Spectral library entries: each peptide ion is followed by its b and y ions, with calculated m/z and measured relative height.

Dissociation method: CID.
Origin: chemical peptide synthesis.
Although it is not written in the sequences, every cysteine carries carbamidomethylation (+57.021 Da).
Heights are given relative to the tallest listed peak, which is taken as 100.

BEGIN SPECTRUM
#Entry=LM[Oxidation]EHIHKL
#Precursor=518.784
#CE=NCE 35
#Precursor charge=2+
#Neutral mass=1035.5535
Peak m/z,I [%],label
453.237,100,b7 2+
462.242,56,y7 2+
510.340,46,y4
777.371,26,b6
260.197,20,y2
397.256,20,y3
776.441,17,y6
640.312,11,b5
647.399,8,y5
390.169,6,b3
527.228,6,b4
261.127,5,b2
389.189,3,b6 2+
923.477,2,y7
END SPECTRUM

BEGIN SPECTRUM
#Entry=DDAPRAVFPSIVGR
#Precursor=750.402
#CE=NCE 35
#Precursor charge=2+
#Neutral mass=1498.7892
Peak m/z,I [%],label
635.375,100,y12 2+
692.888,34,y13 2+
599.856,5,y11 2+
945.552,4,y9
628.378,3,y6
775.446,3,y7
874.515,2,y8
626.289,1,b6
872.426,1,b8
1169.595,1,b11
END SPECTRUM

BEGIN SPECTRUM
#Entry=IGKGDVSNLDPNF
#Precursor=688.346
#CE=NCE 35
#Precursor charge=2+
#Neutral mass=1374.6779
Peak m/z,I [%],label
999.511,100,b10
377.182,54,y3
884.484,20,b9
605.293,14,y5
492.209,13,y4
570.325,12,b6
806.368,8,y7
657.357,6,b7
771.400,4,b8
280.129,3,y2
471.256,3,b5
719.336,2,y6
905.436,2,y8
631.804,1,y12 2+
1077.485,1,y10
1096.563,1,b11
END SPECTRUM

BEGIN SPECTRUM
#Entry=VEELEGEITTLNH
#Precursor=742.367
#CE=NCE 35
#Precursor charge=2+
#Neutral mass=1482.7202
Peak m/z,I [%],label
884.447,100,y8
585.299,70,y5
698.383,54,y6
1013.490,51,y9
899.436,47,b8
484.251,44,y4
600.288,33,b5
786.352,31,b7
1000.483,24,b9
1126.574,24,y10
1255.616,19,y11
358.161,18,b3
827.426,16,y7
471.245,13,b4
657.309,13,b6
628.312,12,y11 2+
383.204,10,y3
229.118,9,b2
1101.531,7,b10
270.120,6,y2
692.833,6,y12 2+
1214.615,6,b11
563.791,3,y10 2+
1328.658,2,b12
END SPECTRUM

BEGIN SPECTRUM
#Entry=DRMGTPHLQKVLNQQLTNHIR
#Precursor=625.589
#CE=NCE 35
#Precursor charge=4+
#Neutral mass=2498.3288
Peak m/z,I [%],label
640.353,100,y5
753.437,79,y6
614.687,75,y15 3+
398.182,45,b7 2+
569.000,43,y14 3+
796.455,43,y13 2+
738.052,39,b19 3+
539.305,38,y4
540.288,36,b14 3+
852.997,36,y14 2+
518.753,30,b9 2+
688.877,30,b12 2+
582.801,29,b10 2+
745.898,29,b13 2+
795.357,29,b7
561.245,25,b5
668.378,25,y11 2+
775.746,25,b20 3+
881.495,25,y7
732.426,23,y12 2+
562.302,21,y9 2+
680.720,20,y17 3+
743.408,20,y19 3+
454.724,16,b8 2+
809.928,16,b14 2+
425.262,14,y3
497.601,14,b13 3+
647.038,14,y16 3+
288.203,11,y2
320.680,11,y5 2+
488.620,11,y12 3+
377.222,9,y6 2+
505.281,9,y8 2+
632.335,9,b11 2+
699.727,9,y18 3+
930.499,9,b16 2+
441.251,7,y7 2+
445.921,7,y11 3+
531.306,7,y13 3+
654.351,7,b17 3+
658.298,7,b6
692.365,7,b18 3+
873.957,7,b15 2+
908.441,7,b8
921.526,7,y15 2+
375.204,5,y9 3+
388.870,5,b10 3+
460.197,5,b4
1009.554,5,y8
270.156,4,y4 2+
329.652,4,b6 2+
412.898,4,y10 3+
618.844,4,y10 2+
1036.499,4,b9
1038.044,4,b18 2+
213.135,2,y3 2+
272.135,2,b2
303.485,2,b8 3+
421.892,2,b11 3+
1106.574,2,b19 2+
1123.597,2,y9
END SPECTRUM

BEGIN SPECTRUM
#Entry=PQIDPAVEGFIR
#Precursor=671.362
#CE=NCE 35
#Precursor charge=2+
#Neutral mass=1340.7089
Peak m/z,I [%],label
888.494,100,y8
1116.605,52,y10
454.230,44,b4
1003.521,39,y9
226.119,21,b2
492.293,12,y4
621.336,12,y5
339.203,11,b3
721.388,6,b7
622.320,5,b6
850.430,5,b8
622.835,4,y11 2+
791.441,4,y7
720.404,3,y6
444.751,2,y8 2+
1167.604,2,b11
1244.663,2,y11
288.203,1,y2
907.452,1,b9
1054.520,1,b10
END SPECTRUM

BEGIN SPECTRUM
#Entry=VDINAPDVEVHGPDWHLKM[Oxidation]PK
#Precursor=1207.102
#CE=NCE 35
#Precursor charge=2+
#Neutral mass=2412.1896
Peak m/z,I [%],label
1100.054,100,y19 2+
1458.686,48,b14
955.518,45,y7
1189.585,45,b11
950.972,27,y16 2+
1361.678,22,y11
891.416,20,b16 2+
1224.619,18,y10
1085.523,15,b19 2+
844.932,12,y14 2+
986.491,12,y17 2+
1167.598,12,y9
1460.747,12,y12
1688.858,10,y14
1012.005,8,b18 2+
1052.526,8,b10
1246.606,8,b12
513.267,5,b5
824.415,5,b8
947.958,5,b17 2+
953.457,5,b9
1043.512,5,y18 2+
1134.049,5,b20 2+
1589.789,5,y13
1644.765,5,b15
1894.908,5,b17
1900.937,5,y16
632.380,2,y5
769.439,2,y6
1781.824,2,b16
END SPECTRUM